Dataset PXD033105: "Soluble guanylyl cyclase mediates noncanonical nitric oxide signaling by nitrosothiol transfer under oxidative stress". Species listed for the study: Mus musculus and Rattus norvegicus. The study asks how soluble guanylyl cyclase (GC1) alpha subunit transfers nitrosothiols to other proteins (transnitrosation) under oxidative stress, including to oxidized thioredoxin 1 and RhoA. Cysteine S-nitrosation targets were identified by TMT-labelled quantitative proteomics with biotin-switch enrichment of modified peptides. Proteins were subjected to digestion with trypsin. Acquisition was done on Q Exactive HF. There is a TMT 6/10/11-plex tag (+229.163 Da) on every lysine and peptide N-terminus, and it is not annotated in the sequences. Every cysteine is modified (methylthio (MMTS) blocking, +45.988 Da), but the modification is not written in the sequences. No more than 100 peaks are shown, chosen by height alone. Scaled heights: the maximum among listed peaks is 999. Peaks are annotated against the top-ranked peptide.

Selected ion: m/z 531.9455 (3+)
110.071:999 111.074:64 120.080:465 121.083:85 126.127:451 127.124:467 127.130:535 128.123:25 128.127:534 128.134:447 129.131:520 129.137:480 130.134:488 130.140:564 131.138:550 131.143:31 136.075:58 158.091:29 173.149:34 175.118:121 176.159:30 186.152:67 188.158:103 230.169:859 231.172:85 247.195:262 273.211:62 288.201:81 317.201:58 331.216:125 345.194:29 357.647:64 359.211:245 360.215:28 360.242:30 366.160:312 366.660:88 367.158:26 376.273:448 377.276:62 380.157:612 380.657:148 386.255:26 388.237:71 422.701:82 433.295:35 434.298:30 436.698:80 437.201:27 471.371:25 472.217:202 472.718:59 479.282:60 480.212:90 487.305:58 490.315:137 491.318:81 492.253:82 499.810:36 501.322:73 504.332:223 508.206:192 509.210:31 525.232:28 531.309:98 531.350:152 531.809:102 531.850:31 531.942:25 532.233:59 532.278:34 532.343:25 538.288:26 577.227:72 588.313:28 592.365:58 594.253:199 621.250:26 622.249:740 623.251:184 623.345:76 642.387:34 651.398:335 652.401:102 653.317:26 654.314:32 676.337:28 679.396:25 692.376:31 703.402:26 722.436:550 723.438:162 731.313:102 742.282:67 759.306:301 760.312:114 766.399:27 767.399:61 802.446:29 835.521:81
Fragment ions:
376.273	y1
504.332	y2
651.398	y3
722.436	y4
835.521	y5
359.211	b1
508.206	b2
622.249	b3
759.306	b4
380.157	b4^2
436.698	b5^2
472.217	b6^2
487.305	y2-17
742.282	b4-17
331.216	a1
480.212	a2
594.253	a3
731.313	a4
531.942	prec^3
110.071	immonium H
120.080	immonium F
230.169	tag ion
126.127	reporter ion
127.124	reporter ion
127.130	reporter ion
128.123	reporter ion
128.127	reporter ion
128.134	reporter ion
129.131	reporter ion
129.137	reporter ion
130.134	reporter ion
130.140	reporter ion
131.138	reporter ion
131.143	reporter ion
111.074	immonium H isotope
121.083	immonium F isotope
231.172	tag ion isotope
360.215	b1 isotope
377.276	y1 isotope
380.657	b4^2 isotope
437.201	b5^2 isotope
472.718	b6^2 isotope
509.210	b2 isotope
532.278	prec^3 isotope
623.251	b3 isotope
652.401	y3 isotope
723.438	y4 isotope
760.312	b4 isotope
Proposed sequence: ECNHLAFQK
Certainty: 0.99
Modifications: only the fixed ones | Theoretical neutral mass: 1592.8209 Da | Mass error: -3.9 ppm | Residues whose order the peaks leave open: none